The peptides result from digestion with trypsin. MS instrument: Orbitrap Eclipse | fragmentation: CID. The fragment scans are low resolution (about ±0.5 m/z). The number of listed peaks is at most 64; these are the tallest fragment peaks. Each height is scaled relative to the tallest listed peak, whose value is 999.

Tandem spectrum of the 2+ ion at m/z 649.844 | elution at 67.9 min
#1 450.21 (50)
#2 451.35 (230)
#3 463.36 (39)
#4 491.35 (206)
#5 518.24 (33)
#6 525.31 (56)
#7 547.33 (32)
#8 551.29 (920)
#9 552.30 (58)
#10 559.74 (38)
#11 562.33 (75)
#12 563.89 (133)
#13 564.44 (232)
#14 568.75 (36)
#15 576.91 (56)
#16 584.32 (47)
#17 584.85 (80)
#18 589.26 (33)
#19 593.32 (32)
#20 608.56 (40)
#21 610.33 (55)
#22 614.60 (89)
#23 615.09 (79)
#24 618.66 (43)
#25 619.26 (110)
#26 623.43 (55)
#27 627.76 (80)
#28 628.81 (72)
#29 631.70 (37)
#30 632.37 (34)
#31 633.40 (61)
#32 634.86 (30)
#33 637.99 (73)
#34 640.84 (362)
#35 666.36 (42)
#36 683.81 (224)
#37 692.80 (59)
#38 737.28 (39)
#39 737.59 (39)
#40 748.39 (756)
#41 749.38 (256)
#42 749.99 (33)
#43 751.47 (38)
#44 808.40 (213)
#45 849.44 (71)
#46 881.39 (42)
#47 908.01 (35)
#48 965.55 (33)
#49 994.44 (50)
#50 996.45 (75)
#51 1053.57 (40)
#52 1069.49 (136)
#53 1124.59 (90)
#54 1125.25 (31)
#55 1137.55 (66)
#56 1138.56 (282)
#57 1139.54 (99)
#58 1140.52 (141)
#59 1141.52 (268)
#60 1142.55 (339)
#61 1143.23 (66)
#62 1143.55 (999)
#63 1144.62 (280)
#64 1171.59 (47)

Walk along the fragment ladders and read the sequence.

With a charge of 2+, the precursor at m/z 649.844 amounts to 1297.673 Da as a neutral molecule.

From a start of water plus a proton (19.018), the y ions read from the C-terminal end:
y(n) 450.21: +431.19 = unidentified residues
y(n) 551.29: +101.08 = T
y(n) 666.36: +115.07 = D
y(n) 737.28: +70.92 = A
y(n) 808.40: +71.12 = A
Gap between the last y ion and the whole peptide (MH+): 490.28 = W with the terminal +304.21

We read the b series from the N-terminus, starting from a proton (1.007):
b1 491.35: +490.34 = W with the terminal +304.21
b2 562.33: +70.98 = A
b3 633.40: +71.07 = A
b4 748.39: +114.99 = D
b5 849.44: +101.05 = T
b6 996.45: +147.01 = F
b7 1053.57: +57.12 = G
b8 1124.59: +71.02 = A
From the last b ion to the whole peptide (MH+, less water): 156.08 = R

The peptide comes out as [TMTpro]-WAADTFGAR, calculated mass 1297.674 Da.

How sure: very high
Fragment assignments: 450.21 (y(4)); 463.36 (a(1)); 491.35 (b(1)); 551.29 (y(5)); 552.30 (y(5) iso1); 562.33 (b(2)); 633.40 (b(3)); 640.84 (precursor-H2O²⁺); 666.36 (y(6)); 737.28 (y(7)); 748.39 (b(4)); 749.38 (b(4) iso1); 808.40 (y(8)); 849.44 (b(5)); 996.45 (b(6)); 1053.57 (b(7)); 1124.59 (b(8))